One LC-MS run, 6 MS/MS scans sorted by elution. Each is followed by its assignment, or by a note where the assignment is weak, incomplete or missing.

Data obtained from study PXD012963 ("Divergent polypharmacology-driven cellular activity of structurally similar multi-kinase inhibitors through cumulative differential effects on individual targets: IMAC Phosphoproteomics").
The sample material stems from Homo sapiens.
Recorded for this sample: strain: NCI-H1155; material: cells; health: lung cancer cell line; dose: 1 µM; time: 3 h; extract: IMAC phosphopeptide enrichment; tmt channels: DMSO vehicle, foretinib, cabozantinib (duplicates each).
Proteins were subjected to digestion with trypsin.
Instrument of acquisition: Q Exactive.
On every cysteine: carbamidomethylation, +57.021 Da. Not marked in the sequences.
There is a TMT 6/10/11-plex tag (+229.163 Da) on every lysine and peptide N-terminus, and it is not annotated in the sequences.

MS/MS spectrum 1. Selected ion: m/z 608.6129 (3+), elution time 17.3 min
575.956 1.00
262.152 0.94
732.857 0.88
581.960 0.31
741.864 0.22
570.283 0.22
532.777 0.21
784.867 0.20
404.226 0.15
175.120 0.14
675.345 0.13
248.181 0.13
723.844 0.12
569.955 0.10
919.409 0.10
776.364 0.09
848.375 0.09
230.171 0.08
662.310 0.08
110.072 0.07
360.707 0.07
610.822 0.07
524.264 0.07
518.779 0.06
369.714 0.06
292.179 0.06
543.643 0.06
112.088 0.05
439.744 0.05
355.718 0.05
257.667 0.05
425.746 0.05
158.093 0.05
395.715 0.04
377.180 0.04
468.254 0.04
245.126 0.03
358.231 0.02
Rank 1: QRS(+79.97)HSAGEVGEDSR
Confidence in the match: favoured
Other contenders: QRSHS(+79.97)AGEVGEDSR - outside chance
The site of the modification is ambiguous.
Neutral mass: 1822.817 Da
Ion assignments (first sequence):
  175.120 y1
  262.152 y2
  377.180 y3
  662.310 y6
  848.375 y8
  919.409 y9
  358.231 b1
  257.667 b2++
  158.093 y1-NH3
  245.126 y2-NH3
  292.179 b3-H3PO4++
  360.707 b4-H3PO4++
  404.226 b5-H3PO4++
  439.744 b6-H3PO4++
  468.254 b7-H3PO4++
  532.777 b8-H3PO4++
  610.822 b10-H3PO4++
  675.345 b11-H3PO4++
  732.857 b12-H3PO4++
  776.364 b13-H3PO4++
  575.956 prec-H3PO4+++
  110.072 imm(H)
  112.088 imm(R-NH3)
  230.171 whole tag

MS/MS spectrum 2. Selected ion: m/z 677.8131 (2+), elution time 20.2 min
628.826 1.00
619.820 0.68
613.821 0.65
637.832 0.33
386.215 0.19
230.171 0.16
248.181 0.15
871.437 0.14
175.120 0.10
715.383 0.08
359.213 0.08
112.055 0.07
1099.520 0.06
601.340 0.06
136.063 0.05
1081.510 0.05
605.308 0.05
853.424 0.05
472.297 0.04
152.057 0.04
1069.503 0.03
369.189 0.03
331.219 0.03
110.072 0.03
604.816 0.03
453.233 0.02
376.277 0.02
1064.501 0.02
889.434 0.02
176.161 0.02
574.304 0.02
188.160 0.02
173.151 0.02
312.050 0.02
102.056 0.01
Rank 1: EIENSS(+79.97)PNR
Confidence in the match: probable
Other contenders: EIENS(+79.97)SPNR - outside chance
The site of the modification is ambiguous.
Modified residues: phosphorylation on S6
Error: -0.9 ppm
Neutral mass: 1353.612 Da
Ion assignments (first sequence):
  175.120 y1
  386.215 y3
  359.213 b1
  472.297 b2
  601.340 b3
  715.383 b4
  369.189 y3-NH3
  871.437 b6-H3PO4
  331.219 a1
  628.826 prec-H3PO4++
  102.056 imm(E)
  230.171 whole tag

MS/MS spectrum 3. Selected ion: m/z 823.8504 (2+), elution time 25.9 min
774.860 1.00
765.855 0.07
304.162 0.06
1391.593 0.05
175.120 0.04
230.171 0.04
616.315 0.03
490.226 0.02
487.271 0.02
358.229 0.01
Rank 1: GAEETS(+79.97)WSGEER
Confidence in the match: uncertain
Other contenders: GAEETSWS(+79.97)GEER - outside chance; GAEET(+79.97)SWSGEER - outside chance
The site of the modification is ambiguous.
Neutral mass: 1645.686 Da
Ion assignments (first sequence):
  175.120 y1
  304.162 y2
  490.226 y4
  358.229 b2
  487.271 b3
  616.315 b4
  774.860 prec-H3PO4++
  230.171 whole tag

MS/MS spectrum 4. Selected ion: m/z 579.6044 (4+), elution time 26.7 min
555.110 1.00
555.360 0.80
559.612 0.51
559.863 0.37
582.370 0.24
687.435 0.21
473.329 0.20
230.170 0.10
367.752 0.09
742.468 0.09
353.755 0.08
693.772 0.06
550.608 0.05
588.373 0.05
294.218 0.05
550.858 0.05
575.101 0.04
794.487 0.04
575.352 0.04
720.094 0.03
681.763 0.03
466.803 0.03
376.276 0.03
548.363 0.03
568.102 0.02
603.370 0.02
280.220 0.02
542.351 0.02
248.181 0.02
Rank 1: KFPTTATKIS(+79.97)PK
Confidence in the match: secure
Modified residues: phosphorylation on S10
Error: +2.1 ppm
Neutral mass: 2314.388 Da
Ion assignments:
  376.276 y1
  473.329 y2
  294.218 b1++
  367.752 b2++
  466.803 b4++
  603.370 b7++
  542.351 y3-H3PO4
  742.468 y10-H3PO4++
  555.110 prec-H3PO4++++
  575.101 prec-H2O++++
  575.352 prec-NH3++++
  230.170 whole tag
  555.360 prec-H3PO4++++ 13C

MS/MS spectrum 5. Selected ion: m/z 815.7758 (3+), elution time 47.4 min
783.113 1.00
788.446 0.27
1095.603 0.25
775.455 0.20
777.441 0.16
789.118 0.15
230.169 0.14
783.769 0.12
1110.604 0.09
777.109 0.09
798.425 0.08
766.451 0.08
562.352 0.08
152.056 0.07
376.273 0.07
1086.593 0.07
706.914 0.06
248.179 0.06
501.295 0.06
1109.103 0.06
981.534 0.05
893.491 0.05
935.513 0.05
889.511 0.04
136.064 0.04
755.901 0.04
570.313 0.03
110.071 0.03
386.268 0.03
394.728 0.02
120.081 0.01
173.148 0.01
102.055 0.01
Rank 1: RDS(+79.97)LDKSGLFPEWK
Confidence in the match: probable
Modified residues: phosphorylation on S3
Error: -0.7 ppm
Neutral mass: 2444.306 Da
Ion assignments:
  376.273 y1
  562.352 y2
  788.446 y4
  394.728 y4++
  935.513 y5
  775.455 y9++
  889.511 y11++
  386.268 b1
  501.295 b2
  755.901 b9++
  766.451 y9-H2O++
  981.534 y13-H3PO4++
  570.313 b3-H3PO4
  798.425 b5-H3PO4
  706.914 b9-H3PO4++
  893.491 b12-H3PO4++
  783.113 prec-H3PO4+++
  102.055 imm(E)
  120.081 imm(F)
  230.169 whole tag

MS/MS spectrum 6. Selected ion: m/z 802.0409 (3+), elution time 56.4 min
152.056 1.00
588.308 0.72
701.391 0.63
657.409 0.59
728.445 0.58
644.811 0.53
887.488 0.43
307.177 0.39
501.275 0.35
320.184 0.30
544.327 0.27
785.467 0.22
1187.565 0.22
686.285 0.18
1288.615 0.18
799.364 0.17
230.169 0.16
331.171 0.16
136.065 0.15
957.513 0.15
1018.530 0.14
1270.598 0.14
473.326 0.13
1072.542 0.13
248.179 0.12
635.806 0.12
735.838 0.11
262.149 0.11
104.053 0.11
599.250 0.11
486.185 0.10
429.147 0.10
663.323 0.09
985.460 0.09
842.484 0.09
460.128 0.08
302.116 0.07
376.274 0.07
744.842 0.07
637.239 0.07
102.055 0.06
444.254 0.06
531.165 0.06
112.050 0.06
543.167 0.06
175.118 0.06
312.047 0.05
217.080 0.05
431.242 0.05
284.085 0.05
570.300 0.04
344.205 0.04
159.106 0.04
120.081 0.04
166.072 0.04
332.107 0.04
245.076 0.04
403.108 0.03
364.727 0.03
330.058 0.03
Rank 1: NSLLAGGDDDTMSVISGIS(+79.97)SR
Confidence in the match: favoured
Other contenders: NSLLAGGDDDTMSVISGISS(+79.97)R - outside chance
The site of the modification is ambiguous.
Neutral mass: 2403.101 Da
Ion assignments (first sequence):
  175.118 y1
  262.149 y2
  429.147 y3
  599.250 y5
  686.285 y6
  799.364 y7
  985.460 y9
  431.242 b2
  544.327 b3
  657.409 b4
  728.445 b5
  785.467 b6
  842.484 b7
  957.513 b8
  1072.542 b9
  1187.565 b10
  1288.615 b11
  331.171 y3-H3PO4
  444.254 y4-H3PO4
  501.275 y5-H3PO4
  588.308 y6-H3PO4
  701.391 y7-H3PO4
  887.488 y9-H3PO4
  1018.530 y10-H3PO4
  1270.598 b11-H2O
  217.080 internal DT
  332.107 internal DDT
  403.108 internal GDDD
  104.053 imm(M)
  230.169 whole tag